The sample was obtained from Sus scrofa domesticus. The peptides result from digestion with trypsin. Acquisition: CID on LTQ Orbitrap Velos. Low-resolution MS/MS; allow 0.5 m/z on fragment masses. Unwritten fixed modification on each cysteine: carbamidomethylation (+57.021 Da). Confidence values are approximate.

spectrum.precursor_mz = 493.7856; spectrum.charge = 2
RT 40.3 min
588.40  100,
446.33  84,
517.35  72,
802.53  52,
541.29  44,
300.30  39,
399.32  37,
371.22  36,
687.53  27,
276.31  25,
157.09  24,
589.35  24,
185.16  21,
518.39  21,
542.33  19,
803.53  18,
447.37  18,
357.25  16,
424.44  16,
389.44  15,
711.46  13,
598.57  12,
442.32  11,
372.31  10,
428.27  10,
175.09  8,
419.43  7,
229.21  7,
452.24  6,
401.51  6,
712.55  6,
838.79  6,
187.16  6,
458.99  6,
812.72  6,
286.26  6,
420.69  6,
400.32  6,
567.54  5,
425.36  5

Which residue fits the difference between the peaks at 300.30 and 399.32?
The two peaks differ by 99.02; this matches valine (V), residue mass 99.07.

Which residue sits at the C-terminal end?
The residue is arginine (R).

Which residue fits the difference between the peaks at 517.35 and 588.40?
A gap of 71.05 fits alanine (A), residue mass 71.04.

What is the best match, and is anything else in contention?
ALDVAAGITR
P(correct): 99%
Alternatives: n/a

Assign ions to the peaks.
y1 175.09; y2 276.31; y3 389.44; y4 446.33; y5 517.35; y6 588.40; y7 687.53; y8 802.53; b2 185.16; b3 300.30; b4 399.32; b6 541.29; b8 711.46; b9 812.72; y4-H2O 428.27; b5-H2O 452.24; a5 442.32; y1-H2O or a2 157.09; a4 or y3-H2O 371.22; b4 iso1 400.32; y4 iso1 447.37; y5 iso1 518.39; b6 iso1 542.33; y6 iso1 589.35; b8 iso1 712.55; y8 iso1 803.53

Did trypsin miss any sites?
The peptide contains none.

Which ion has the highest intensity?
The ion y6 accounts for m/z 588.40: the last 6 residues (AAGITR), charge 1+.

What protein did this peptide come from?
Receptor expression-enhancing protein 6 (REEP6, A0A8D0W8W5), residues 162 to 171.

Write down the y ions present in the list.
y1, y2, y3, y4, y5, y6, y7 and y8.